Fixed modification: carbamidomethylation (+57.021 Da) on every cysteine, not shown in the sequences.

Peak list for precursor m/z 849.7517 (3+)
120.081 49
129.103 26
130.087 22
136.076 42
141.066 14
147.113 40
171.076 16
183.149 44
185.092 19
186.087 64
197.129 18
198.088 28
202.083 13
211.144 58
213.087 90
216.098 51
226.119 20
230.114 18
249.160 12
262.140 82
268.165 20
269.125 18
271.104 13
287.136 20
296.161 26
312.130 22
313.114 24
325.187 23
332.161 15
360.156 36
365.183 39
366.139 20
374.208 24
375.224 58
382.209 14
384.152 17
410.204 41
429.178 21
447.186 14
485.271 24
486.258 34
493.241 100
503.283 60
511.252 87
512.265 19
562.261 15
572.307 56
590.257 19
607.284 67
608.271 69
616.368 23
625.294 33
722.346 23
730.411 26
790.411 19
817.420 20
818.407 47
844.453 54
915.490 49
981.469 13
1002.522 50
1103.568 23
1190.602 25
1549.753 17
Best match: [Gln->pyro-Glu]-QLANTNPLYPDFSTSANNIQIDK
Conf.: 99%
Elemental formula: C112H171N29O39
Error: +1.7 ppm
Cleavages seen: 17 of 22
Protein match: N-acetylgalactosamine kinase (GALK2, Q01415)
Organism: Homo sapiens
Neutral mass: 2546.233 Da
Stretches of unproven order: Q1-A3, L8-Y9, P10-F12
Matched peaks: imm. F at 120.081; y1-H2O at 129.103; y1-NH3 at 130.087; imm. Y at 136.076; y1 at 147.113; int PL-CO at 183.149; int PD-CO at 185.092; int AN at 186.087; a2 at 197.129; int NT-H2O at 198.088; int PL at 211.144; int PD at 213.087; int NT at 216.098; y2 at 262.140; a3 at 268.165; int ANT-H2O at 269.125; int ANT at 287.136; b3 at 296.161; int NPL at 325.187; int PDF at 360.156; int PLY at 374.208; y3 at 375.224; a4 at 382.209; b4 at 410.204; int PDFS at 447.186; y4-H2O at 485.271; y4-NH3 at 486.258; b5-H2O at 493.241; y4 at 503.283; b5 at 511.252; b6-H2O at 607.284; b6-NH3 at 608.271; y5 at 616.368; b6 at 625.294; b7 at 722.346; y6 at 730.411; b8-H2O at 817.420; b8-NH3 at 818.407; y7 at 844.453; y8 at 915.490; b9-NH3 at 981.469; y9 at 1002.522; y10 at 1103.568; y11 at 1190.602; y14 at 1549.753

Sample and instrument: Derived from Homo sapiens. Fragment ions were generated by HCD.